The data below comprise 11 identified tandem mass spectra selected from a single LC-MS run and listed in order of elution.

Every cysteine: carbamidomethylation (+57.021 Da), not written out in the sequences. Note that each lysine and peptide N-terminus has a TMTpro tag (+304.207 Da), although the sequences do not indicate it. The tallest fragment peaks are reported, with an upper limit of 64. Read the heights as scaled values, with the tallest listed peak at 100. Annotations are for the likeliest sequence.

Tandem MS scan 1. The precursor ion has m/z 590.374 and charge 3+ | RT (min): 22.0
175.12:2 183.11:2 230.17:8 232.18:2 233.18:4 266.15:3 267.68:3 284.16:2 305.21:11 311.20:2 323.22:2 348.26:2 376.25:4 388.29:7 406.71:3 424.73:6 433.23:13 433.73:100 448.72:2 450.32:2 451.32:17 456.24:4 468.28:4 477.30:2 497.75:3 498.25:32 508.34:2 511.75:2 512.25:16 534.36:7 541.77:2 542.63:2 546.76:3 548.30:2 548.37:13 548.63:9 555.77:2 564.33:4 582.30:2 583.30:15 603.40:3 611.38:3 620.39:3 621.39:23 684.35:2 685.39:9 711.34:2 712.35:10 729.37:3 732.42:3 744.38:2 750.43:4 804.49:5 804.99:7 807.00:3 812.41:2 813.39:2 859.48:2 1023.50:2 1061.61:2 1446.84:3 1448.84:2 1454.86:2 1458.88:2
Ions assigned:
* 305.21 = tag ion
* 348.26 = a1+
* 376.25 = b1+
* 451.32 = y1+
* 477.30 = b2+
* 548.37 = y2+
* 564.33 = b3+
* 603.40 = y5++
* 611.38 = b6++
Possible sequences:
1. ATSPQKPK	0.90
Protein's organism: Rattus norvegicus
Precursor neutral mass: 1768.100 Da
Order not fixed by the main ion series: P4-K6

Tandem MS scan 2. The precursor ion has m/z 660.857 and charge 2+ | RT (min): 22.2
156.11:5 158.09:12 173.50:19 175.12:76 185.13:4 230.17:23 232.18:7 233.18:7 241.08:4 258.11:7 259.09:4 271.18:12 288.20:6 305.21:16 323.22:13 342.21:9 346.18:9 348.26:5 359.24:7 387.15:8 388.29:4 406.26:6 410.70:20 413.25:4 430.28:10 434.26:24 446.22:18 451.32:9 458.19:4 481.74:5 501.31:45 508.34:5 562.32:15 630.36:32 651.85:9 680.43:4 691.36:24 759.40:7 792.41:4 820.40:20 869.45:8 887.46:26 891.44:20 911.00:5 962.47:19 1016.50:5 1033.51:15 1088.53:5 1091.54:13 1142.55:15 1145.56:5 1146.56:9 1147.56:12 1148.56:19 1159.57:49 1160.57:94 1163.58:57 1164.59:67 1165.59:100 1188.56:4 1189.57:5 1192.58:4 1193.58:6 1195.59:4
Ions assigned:
* 158.09 = y1-NH3+
* 175.12 = y1+
* 271.18 = y2-NH3+
* 288.20 = y2+
* 305.21 = tag ion
* 342.21 = y3-NH3+
* 359.24 = y3+
* 387.15 = int(QEE)
* 406.26 = a1+
* 413.25 = y4-NH3+
* 430.28 = y4+
* 434.26 = b1+
* 458.19 = int(QEEA)
* 501.31 = y5+
* 562.32 = b2+
* 630.36 = y6+
* 651.85 = prec-H2O++
* 691.36 = b3+
* 759.40 = y7+
* 792.41 = a4+
* 820.40 = b4+
* 869.45 = y8-H2O+
* 887.46 = y8+
* 891.44 = b5+
* 962.47 = b6+
* 1033.51 = b7+
Possible sequences:
1. EQEEAAALR	0.99
Protein's organism: Rattus norvegicus
Precursor neutral mass: 1319.699 Da
Order not fixed by the main ion series: none

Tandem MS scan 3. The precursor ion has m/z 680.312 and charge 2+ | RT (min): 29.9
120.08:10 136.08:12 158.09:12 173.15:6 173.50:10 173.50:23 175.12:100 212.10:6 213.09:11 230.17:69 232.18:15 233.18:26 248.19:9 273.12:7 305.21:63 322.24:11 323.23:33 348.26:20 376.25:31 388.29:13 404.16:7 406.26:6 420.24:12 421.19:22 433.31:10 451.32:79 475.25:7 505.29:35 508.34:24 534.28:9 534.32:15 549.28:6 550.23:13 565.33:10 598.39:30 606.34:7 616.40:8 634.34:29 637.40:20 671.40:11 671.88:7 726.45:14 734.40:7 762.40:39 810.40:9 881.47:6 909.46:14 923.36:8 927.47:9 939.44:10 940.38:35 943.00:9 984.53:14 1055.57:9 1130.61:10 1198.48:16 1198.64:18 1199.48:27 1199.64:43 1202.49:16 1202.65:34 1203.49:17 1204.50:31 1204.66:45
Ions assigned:
* 120.08 = imm. F
* 158.09 = y1-NH3+
* 175.12 = y1+
* 273.12 = y2-NH3+
* 305.21 = tag ion
* 404.16 = y3-NH3+
* 420.24 = b1+
* 421.19 = y3+
* 534.28 = b2+
* 550.23 = y4+
* 810.40 = b4+
* 923.36 = y7-NH3+
* 939.44 = b5+
* 940.38 = y7+
Possible sequences:
1. DNFEEMDR	0.95
Precursor neutral mass: 1358.609 Da
Order not fixed by the main ion series: F3-E4, M6-D7

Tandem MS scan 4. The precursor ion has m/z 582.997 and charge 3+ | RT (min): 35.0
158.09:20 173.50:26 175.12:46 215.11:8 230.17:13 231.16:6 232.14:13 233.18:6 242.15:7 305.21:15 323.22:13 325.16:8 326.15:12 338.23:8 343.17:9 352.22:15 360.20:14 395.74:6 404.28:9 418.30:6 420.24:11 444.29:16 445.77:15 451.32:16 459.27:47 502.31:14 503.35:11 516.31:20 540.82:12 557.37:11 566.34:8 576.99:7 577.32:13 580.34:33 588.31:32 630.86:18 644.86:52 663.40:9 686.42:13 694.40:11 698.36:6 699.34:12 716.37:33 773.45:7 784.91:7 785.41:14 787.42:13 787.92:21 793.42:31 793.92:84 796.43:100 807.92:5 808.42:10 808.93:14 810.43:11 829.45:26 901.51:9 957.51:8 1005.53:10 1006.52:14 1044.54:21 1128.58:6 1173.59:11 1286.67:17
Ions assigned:
* 158.09 = y1-NH3+
* 175.12 = y1+
* 215.11 = y2-NH3+
* 231.16 = b1++
* 232.14 = y2+
* 242.15 = int(QL)
* 305.21 = tag ion
* 343.17 = y3-NH3+
* 352.22 = b3++
* 360.20 = y3+
* 395.74 = b4++
* 459.27 = y4+
* 516.31 = b6++
* 557.37 = b2-NH3+
* 576.99 = prec-H2O+++
* 577.32 = prec-NH3+++
* 580.34 = b7++
* 588.31 = y5+
* 644.86 = b8++
* 686.42 = b3-NH3+
* 694.40 = b9++
* 698.36 = y6-H2O+
* 699.34 = y6-NH3+
* 716.37 = y6+
* 773.45 = b4-NH3+
* 829.45 = y7+
* 901.51 = b5-NH3+
* 957.51 = y8+
* 1044.54 = y9+
* 1173.59 = y10+
* 1286.67 = y11+
Possible sequences:
1. RLESQLQEVQGR	0.99
Protein's organism: Rattus norvegicus
Precursor neutral mass: 1745.969 Da
Order not fixed by the main ion series: none

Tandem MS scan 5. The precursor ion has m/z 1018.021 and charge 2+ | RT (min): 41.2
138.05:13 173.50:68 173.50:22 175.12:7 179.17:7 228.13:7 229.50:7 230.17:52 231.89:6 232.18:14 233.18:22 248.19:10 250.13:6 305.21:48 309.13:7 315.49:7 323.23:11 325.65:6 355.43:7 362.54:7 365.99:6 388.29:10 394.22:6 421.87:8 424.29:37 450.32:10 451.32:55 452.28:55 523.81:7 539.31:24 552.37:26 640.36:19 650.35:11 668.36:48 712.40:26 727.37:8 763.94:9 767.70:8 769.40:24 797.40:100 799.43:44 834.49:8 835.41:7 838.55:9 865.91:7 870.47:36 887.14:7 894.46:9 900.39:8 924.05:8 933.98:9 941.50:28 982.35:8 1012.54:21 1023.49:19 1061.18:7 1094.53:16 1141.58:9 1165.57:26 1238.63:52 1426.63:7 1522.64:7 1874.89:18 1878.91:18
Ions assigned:
* 305.21 = tag ion
* 424.29 = a1+
* 451.32 = y1+
* 452.28 = b1+
* 539.31 = b2+
* 552.37 = y2+
* 640.36 = a3+
* 650.35 = b3-H2O+
* 668.36 = b3+
* 712.40 = y3+
* 769.40 = a4+
* 797.40 = b4+
* 799.43 = y4+
* 870.47 = y5+
* 894.46 = b5+
* 941.50 = y6+
* 1012.54 = y7+
* 1023.49 = b6+
* 1094.53 = b7+
* 1141.58 = y8+
* 1165.57 = b8+
* 1238.63 = y9+
Possible sequences:
1. FSEEPEAAASCTK	0.99
Precursor neutral mass: 2034.027 Da
Order not fixed by the main ion series: none

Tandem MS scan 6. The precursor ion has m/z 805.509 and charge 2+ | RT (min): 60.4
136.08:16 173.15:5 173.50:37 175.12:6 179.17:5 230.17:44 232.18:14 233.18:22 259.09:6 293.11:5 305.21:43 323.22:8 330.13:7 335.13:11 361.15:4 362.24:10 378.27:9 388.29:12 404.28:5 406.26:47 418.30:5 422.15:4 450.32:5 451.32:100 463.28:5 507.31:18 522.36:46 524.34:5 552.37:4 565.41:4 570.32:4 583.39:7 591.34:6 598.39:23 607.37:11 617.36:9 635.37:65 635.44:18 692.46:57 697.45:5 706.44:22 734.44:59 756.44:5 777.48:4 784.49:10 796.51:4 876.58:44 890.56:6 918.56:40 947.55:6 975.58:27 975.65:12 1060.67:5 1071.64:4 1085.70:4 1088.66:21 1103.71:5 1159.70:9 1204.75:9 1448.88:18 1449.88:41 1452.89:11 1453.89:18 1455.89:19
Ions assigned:
* 305.21 = tag ion
* 378.27 = a1+
* 406.26 = b1+
* 451.32 = y1+
* 507.31 = b2+
* 522.36 = y2+
* 607.37 = a3+
* 617.36 = b3-H2O+
* 635.37 = b3+
* 635.44 = y3+
* 692.46 = y4+
* 706.44 = a4+
* 734.44 = b4+
* 796.51 = prec-H2O++
* 876.58 = y6+
* 890.56 = a6+
* 918.56 = b6+
* 975.58 = b7+
* 975.65 = y7+
* 1060.67 = a8+
* 1071.64 = b8-NH3+
* 1088.66 = b8+
* 1103.71 = y8+
* 1159.70 = b9+
* 1204.75 = y9+
Possible sequences:
1. TTQVALGLAK	0.99
Protein's organism: Rattus norvegicus
Precursor neutral mass: 1609.003 Da
Order not fixed by the main ion series: A5-L6

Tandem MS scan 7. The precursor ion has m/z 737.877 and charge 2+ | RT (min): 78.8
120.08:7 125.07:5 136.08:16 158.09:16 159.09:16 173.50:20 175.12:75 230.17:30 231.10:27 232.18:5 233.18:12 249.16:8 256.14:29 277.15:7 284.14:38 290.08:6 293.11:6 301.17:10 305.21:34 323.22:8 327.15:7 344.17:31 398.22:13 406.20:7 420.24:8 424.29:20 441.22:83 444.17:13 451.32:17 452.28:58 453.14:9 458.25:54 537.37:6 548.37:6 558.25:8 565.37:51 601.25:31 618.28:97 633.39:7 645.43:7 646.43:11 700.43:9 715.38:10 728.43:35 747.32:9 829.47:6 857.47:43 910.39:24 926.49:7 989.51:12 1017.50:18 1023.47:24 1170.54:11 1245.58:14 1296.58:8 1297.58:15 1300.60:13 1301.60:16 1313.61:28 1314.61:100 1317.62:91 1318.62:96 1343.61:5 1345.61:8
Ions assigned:
* 120.08 = imm. F
* 136.08 = imm. Y
* 158.09 = y1-NH3+
* 159.09 = imm. W
* 175.12 = y1+
* 249.16 = int(LY-CO)
* 256.14 = int(PW-CO)
* 277.15 = int(LY)
* 284.14 = int(PW)
* 290.08 = int(EC)
* 293.11 = int(YE)
* 305.21 = tag ion
* 344.17 = y2-NH3+
* 406.20 = int(LYE)
* 424.29 = a1+
* 441.22 = y3-NH3+
* 444.17 = int(CPW)
* 452.28 = b1+
* 453.14 = int(YEC)
* 458.25 = y3+
* 537.37 = a2+
* 565.37 = b2+
* 601.25 = y4-NH3+
* 618.28 = y4+
* 700.43 = a3+
* 728.43 = b3+
* 747.32 = y5+
* 829.47 = a4+
* 857.47 = b4+
* 910.39 = y6+
* 989.51 = a5+
* 1017.50 = b5+
* 1023.47 = y7+
Possible sequences:
1. FLYECPWR	0.99
Protein's organism: Rattus norvegicus
Precursor neutral mass: 1473.739 Da
Order not fixed by the main ion series: P6-W7

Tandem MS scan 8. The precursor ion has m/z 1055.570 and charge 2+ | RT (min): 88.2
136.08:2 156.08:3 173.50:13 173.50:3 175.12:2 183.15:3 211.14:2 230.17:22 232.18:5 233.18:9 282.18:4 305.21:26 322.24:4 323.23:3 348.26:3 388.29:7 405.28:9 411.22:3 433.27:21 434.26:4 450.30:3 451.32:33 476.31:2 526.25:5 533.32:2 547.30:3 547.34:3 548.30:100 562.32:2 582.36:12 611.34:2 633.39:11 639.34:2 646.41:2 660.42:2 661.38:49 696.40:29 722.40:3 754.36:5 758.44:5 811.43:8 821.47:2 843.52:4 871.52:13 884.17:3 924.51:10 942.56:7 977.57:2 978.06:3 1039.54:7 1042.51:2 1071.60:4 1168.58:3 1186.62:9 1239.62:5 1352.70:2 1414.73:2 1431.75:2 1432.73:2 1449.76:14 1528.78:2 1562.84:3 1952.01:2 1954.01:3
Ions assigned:
* 183.15 = int(LP-CO)
* 211.14 = int(LP)
* 282.18 = int(PLA)
* 305.21 = tag ion
* 405.28 = a1+
* 411.22 = int(PLAE)
* 433.27 = b1+
* 451.32 = y1+
* 526.25 = int(PLAED)
* 548.30 = b2+
* 582.36 = y2+
* 633.39 = a3+
* 639.34 = int(PLAEDL)
* 661.38 = b3+
* 696.40 = y3+
* 758.44 = b4+
* 811.43 = y4+
* 843.52 = a5+
* 871.52 = b5+
* 924.51 = y5+
* 942.56 = b6+
* 1039.54 = y6+
* 1071.60 = b7+
* 1168.58 = y7+
* 1186.62 = b8+
* 1239.62 = y8+
* 1352.70 = y9+
* 1414.73 = b10+
* 1431.75 = y10-H2O+
* 1432.73 = y10-NH3+
* 1449.76 = y10+
* 1528.78 = b11+
* 1562.84 = y11+
Possible sequences:
1. QDLPLAEDLDNMK	0.99
Protein's organism: Rattus norvegicus
Precursor neutral mass: 2109.125 Da
Order not fixed by the main ion series: none

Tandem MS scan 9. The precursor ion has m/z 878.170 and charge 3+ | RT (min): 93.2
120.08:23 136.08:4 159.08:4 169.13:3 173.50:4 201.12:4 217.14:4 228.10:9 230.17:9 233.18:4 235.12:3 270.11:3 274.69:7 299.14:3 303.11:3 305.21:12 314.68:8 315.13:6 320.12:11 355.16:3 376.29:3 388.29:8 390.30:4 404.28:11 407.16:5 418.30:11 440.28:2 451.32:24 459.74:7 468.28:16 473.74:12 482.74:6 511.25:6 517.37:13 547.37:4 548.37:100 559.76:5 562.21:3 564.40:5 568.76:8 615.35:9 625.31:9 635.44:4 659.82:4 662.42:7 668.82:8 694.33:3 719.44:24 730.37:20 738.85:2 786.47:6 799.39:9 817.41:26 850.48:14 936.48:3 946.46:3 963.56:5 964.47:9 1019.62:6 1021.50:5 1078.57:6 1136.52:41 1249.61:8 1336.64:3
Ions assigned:
* 136.08 = imm. Y
* 305.21 = tag ion
* 376.29 = a1+
* 404.28 = b1+
* 451.32 = y1+
* 517.37 = b2+
* 564.40 = y2+
* 635.44 = y3+
* 786.47 = b5+
* 1019.62 = y6+
* 1078.57 = b7+
Possible sequences:
1. VLPGDYEILATHPTWALK	0.90
Protein's organism: Rattus norvegicus
Precursor neutral mass: 2631.488 Da
Order not fixed by the main ion series: P3-D5, Y6-E7, I8-H12, P13-W15

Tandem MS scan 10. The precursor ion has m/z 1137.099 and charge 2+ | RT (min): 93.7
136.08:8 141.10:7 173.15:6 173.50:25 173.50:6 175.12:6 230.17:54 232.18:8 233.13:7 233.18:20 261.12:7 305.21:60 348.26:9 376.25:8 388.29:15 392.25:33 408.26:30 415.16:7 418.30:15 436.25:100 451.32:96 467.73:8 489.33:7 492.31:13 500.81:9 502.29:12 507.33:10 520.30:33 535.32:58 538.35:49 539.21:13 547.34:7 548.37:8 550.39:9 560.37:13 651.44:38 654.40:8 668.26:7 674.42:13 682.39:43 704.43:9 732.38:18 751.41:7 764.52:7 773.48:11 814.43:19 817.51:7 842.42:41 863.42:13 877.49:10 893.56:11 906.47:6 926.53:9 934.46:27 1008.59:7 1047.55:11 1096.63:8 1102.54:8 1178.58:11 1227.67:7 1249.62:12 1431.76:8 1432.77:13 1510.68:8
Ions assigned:
* 136.08 = imm. Y
* 233.13 = int(PY-CO)
* 261.12 = int(PY)
* 305.21 = tag ion
* 408.26 = a1+
* 436.25 = b1+
* 451.32 = y1+
* 507.33 = a2+
* 535.32 = b2+
* 538.35 = y2+
* 539.21 = int(PYYD)
* 651.44 = y3+
* 654.40 = a3+
* 668.26 = int(PYYDE)
* 682.39 = b3+
* 764.52 = y4+
* 814.43 = a4+
* 842.42 = b4+
* 893.56 = y5+
* 1008.59 = y6+
* 1102.54 = b6+
* 1431.76 = y9+
* 1432.77 = y9+ iso1
Possible sequences:
1. MVFCPYYDEILSK	0.99
Protein's organism: Rattus norvegicus
Precursor neutral mass: 2272.183 Da
Order not fixed by the main ion series: P5-Y6

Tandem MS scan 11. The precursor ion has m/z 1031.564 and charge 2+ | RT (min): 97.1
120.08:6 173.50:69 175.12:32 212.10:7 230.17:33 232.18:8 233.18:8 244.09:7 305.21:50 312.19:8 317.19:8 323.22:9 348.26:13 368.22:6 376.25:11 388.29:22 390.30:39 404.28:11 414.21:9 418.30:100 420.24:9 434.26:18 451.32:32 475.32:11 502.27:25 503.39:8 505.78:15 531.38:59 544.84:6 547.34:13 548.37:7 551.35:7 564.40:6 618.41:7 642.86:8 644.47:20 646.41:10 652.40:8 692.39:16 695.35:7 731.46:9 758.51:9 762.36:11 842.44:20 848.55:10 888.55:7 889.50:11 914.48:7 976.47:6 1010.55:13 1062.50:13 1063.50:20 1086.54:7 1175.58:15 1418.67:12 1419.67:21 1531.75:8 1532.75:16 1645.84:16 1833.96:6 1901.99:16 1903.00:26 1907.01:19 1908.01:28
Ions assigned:
* 175.12 = y1+
* 305.21 = tag ion
* 317.19 = y3+
* 390.30 = a1+
* 414.21 = y4-NH3+
* 418.30 = b1+
* 502.27 = y5+
* 503.39 = a2+
* 531.38 = b2+
* 644.47 = b3+
* 758.51 = b4+
* 762.36 = y7+
* 1062.50 = y10+
* 1175.58 = y11+
* 1418.67 = y13+
* 1531.75 = y14+
Possible sequences:
1. LIINELSNVMEANAAR	0.99
Protein's organism: Rattus norvegicus
Precursor neutral mass: 2061.113 Da
Order not fixed by the main ion series: S7-V9, M10-E11, A12-N13

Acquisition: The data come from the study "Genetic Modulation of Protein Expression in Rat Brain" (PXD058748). Sample from Rattus norvegicus. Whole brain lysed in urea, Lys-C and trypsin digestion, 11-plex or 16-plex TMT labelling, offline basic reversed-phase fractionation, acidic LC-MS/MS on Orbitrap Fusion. Sample conditions: material: whole brain. Protease used: trypsin. The measurements used Orbitrap Fusion as the mass spectrometer and HCD for fragmentation.